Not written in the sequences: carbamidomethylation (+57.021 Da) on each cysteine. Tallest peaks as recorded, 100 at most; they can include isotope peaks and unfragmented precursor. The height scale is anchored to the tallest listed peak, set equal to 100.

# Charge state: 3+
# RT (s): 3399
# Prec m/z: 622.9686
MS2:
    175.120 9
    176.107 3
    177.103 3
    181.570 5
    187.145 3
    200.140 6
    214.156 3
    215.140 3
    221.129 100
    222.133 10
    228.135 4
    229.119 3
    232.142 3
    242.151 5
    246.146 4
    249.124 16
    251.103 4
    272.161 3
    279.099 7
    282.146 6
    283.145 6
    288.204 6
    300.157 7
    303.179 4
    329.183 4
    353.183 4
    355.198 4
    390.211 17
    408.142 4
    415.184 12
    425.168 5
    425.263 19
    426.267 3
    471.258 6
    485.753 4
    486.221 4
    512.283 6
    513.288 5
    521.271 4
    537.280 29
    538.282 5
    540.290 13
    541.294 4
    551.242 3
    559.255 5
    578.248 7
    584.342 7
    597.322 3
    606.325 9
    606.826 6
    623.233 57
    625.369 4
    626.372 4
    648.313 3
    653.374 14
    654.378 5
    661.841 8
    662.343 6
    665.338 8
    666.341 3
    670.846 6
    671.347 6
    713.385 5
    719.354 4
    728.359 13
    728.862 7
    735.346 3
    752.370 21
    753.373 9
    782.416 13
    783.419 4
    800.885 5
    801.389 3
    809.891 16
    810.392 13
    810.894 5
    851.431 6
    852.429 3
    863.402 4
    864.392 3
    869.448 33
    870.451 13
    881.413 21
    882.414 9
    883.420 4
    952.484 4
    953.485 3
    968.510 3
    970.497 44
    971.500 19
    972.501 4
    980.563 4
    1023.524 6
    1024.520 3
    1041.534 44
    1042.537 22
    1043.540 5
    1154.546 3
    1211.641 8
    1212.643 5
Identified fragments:
y1	175.120
y2	288.204
y3	425.263
y4	540.290
y5	653.374
y6	782.416
y7	869.448
y8	970.497
y8(2+)	485.753
y9	1041.534
y9(2+)	521.271
y10	1211.641
y10(2+)	606.325
y11(2+)	670.846
y12(2+)	728.359
y13(2+)	809.891
b2	249.124
y7-18	851.431
y8-18	952.484
y9-18	1023.524
y10-18(2+)	597.322
y11-18(2+)	661.841
y12-18(2+)	719.354
y13-18(2+)	800.885
a2	221.129
int. K[Acetyl]A-28	214.156
int. LD	229.119
int. K[Acetyl]A	242.151
int. YD-28	251.103
int. EK[Acetyl]-28	272.161
int. YD	279.099
int. EK[Acetyl]-18	282.146
int. EK[Acetyl]	300.157
int. YDE	408.142
int. DEK[Acetyl]	415.184
int. DEK[Acetyl]A	486.221
int. YDEK[Acetyl]	578.248
a2 isotope	222.133
y3 isotope	426.267
y4 isotope	541.294
y10(2+) isotope	606.826
y5 isotope	654.378
y11-18(2+) isotope	662.343
y11(2+) isotope	671.347
y12(2+) isotope	728.862
y6 isotope	783.419
y13-18(2+) isotope	801.389
y13(2+) isotope	810.392
y13(2+) 2nd isotope	810.894
y7-18 isotope	852.429
y7 isotope	870.451
y8-18 isotope	953.485
y8 isotope	971.500
y8 2nd isotope	972.501
y9-18 isotope	1024.520
y9 isotope	1042.537
y9 2nd isotope	1043.540
y10 isotope	1212.643
Top hit: TFYDEK[Acetyl]ATSELDHLR
Confidence in the match: 99%
Modifications: acetylation on K6 | Molecular formula: C82H123N21O29 | Precursor mass error: +2.4 ppm | Matched intensity: 67% | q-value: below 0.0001 | Protein match: Vacuolar-sorting protein BRO1 (BRO1, P48582) | Location: 37-51 | Precursor neutral mass: 1865.884 Da | Order taken from the database: T1-F2

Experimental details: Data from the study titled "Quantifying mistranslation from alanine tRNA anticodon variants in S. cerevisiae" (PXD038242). Sample species: Saccharomyces cerevisiae. The sample: material: cells; medium: medium lacking leucine and uracil. Protease for the digest: trypsin. Instrument used: Orbitrap Eclipse. Fragmentation used: HCD.